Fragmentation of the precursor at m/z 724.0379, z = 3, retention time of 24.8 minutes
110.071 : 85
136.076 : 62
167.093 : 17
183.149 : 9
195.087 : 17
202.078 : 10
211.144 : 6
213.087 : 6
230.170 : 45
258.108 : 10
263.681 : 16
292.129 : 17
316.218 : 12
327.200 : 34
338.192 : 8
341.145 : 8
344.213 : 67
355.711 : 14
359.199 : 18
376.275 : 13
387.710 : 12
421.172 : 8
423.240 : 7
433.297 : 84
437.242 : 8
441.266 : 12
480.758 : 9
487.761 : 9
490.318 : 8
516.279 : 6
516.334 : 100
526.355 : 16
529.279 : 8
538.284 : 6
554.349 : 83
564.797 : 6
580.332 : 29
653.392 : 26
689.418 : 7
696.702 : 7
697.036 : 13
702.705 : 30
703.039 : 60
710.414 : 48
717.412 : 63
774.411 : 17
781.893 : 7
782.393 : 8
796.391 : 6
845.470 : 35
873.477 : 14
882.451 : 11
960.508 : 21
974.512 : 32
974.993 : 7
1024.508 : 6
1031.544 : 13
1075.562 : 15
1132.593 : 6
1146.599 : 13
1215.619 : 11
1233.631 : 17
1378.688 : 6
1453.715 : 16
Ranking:
#1 (+229.16)-NPIYQETASYGHM(+15.99)GK(+229.16): confident, 99%
PTMs: a TMT 6/10/11-plex tag on the N-terminus, oxidation on M13 and a TMT 6/10/11-plex tag on K15 | Calculated monoisotopic mass: 2169.0930 Da | Explained intensity: 87% | Cleavages seen: 14 of 14 | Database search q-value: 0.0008 | Observed mass: 2169.092 Da | Residues whose order the peaks leave open: none
Ion assignments:
  110.071 imm(H)
  136.076 imm(Y)
  167.093 int GH-CO
  183.149 int PI-CO
  195.087 int GH
  211.144 int PI
  230.170 cleaved tag
  258.108 int QE
  292.129 int YQ
  316.218 a1
  327.200 y4-CH4SO++
  344.213 b1
  355.711 y5-CH4SO++
  359.199 y4++
  376.275 y1
  387.710 y5++
  421.172 int YQE
  433.297 y2
  441.266 b2
  516.334 y3-CH4SO
  526.355 a3
  554.349 b3
  580.332 y3
  653.392 y4-CH4SO
  689.418 a4
  702.705 parent-CH4SO+++
  703.039 parent-CH4SO+++ iso1
  710.414 y5-CH4SO
  717.412 b4
  774.411 y5
  845.470 b5
  873.477 y6-CH4SO
  960.508 y7-CH4SO
  974.512 b6
  1024.508 y7
  1031.544 y8-CH4SO
  1075.562 b7
  1132.593 y9-CH4SO
  1146.599 b8
  1215.619 b9-H2O
  1233.631 b9
  1378.688 b10-H2O
  1453.715 b11

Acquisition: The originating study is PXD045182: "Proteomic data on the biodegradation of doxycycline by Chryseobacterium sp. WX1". Sample from Chryseobacterium sp. P567. Sample details: strain: WX1; material: cells; time: 24 h; medium: doxycycline degradation medium. Digestion enzyme: trypsin. The instrument was Orbitrap Exploris 480, and the fragmentation method was HCD.